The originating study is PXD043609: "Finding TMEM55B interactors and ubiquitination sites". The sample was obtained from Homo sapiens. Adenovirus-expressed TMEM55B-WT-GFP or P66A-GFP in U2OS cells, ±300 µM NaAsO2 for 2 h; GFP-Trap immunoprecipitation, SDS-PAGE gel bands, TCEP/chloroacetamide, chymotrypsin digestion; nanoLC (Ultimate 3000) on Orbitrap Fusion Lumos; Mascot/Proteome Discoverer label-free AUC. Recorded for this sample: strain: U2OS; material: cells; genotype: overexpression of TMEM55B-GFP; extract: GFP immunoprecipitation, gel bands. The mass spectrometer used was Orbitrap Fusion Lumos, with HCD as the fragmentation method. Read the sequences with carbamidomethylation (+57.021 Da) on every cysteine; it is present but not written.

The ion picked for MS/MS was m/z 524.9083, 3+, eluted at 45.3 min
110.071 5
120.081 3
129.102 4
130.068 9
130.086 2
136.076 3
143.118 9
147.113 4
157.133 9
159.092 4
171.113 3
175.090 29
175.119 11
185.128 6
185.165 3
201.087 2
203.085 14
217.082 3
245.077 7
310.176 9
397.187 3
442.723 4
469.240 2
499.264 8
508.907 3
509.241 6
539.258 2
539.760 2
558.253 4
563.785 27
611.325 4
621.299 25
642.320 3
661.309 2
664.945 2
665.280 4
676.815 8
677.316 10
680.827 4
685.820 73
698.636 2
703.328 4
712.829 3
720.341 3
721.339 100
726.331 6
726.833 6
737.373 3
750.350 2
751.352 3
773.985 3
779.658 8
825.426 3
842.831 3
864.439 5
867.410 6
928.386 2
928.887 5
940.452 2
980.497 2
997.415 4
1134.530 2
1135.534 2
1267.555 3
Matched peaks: [(120.081, "Imm-F"), (136.076, "Imm-Y"), (175.090, "a2"), (175.119, "y1"), (201.087, "int(AE)"), (203.085, "b2"), (217.082, "int(ED-CO)"), (245.077, "int(ED)"), (442.723, "y6²⁺"), (499.264, "y7²⁺"), (563.785, "y8²⁺"), (621.299, "y9²⁺"), (676.815, "y10-H2O²⁺"), (677.316, "y10-H2O²⁺ isotope"), (685.820, "y10²⁺"), (712.829, "y11-NH3²⁺"), (720.341, "y5-NH3"), (721.339, "y11²⁺"), (737.373, "y5"), (867.410, "y6-NH3"), (980.497, "y7-NH3")]
ID: MAEDELFNRYER (confidence 99%)
Calculated mass: 1571.7038 Da; Mass error: -0.5 ppm; Intensity explained: 67%; Source protein: Nuclear pore complex protein Nup107 (NUP107, P57740); Protein's organism: Homo sapiens; Stretches of unproven order: N8-E11